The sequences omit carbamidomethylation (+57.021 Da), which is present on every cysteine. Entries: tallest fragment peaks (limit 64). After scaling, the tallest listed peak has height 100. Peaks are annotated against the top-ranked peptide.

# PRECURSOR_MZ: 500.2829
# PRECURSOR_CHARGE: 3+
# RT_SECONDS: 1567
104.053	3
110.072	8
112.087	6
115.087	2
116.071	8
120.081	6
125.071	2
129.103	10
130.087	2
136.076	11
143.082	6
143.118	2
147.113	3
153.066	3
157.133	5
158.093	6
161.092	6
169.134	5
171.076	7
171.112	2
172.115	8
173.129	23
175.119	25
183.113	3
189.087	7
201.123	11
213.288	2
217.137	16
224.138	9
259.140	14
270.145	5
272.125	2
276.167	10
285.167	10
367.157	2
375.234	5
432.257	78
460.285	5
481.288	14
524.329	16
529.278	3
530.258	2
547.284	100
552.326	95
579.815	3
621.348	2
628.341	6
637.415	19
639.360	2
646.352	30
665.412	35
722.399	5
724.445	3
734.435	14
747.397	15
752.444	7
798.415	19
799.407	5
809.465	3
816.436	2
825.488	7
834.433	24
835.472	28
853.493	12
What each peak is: 547.284 is y5, 552.326 is b6, 432.257 is y4, 665.412 is b7, 646.352 is y6, 835.472 is b9-H2O, 175.119 is y1, 834.433 is y8, 173.129 is internal IS-CO, 637.415 is a7, 524.329 is a6, 747.397 is y7, 481.288 is b5, 734.435 is b8-H2O, 259.140 is y2-NH3, 853.493 is b9, 201.123 is internal IS, 285.167 is b3, 276.167 is y2, 171.076 is internal ST-H2O, 752.444 is b8, 189.087 is internal ST, 161.092 is internal ST-CO, 628.341 is y6-H2O, 158.093 is y1-NH3, 112.087 is imm(R-NH3), 375.234 is y3, 724.445 is a8, 183.113 is internal IS-H2O, 529.278 is y5-H2O, 530.258 is y5-NH3, 171.112 is internal VA, 143.118 is internal VA-CO, 272.125 is internal VDG
Assignment: AGRPVAISTVDGVTR, probability 99%
Modified residues: none; Formula: C63H111N21O21; Share of listed intensity explained: 79%; Residues whose order the peaks leave open: A1-R3, P4-V5

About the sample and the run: Species: Microbacterium sp. Experimental condition: strain: HG3. The protease here was trypsin. Tandem mass spectra were obtained on Q Exactive HF.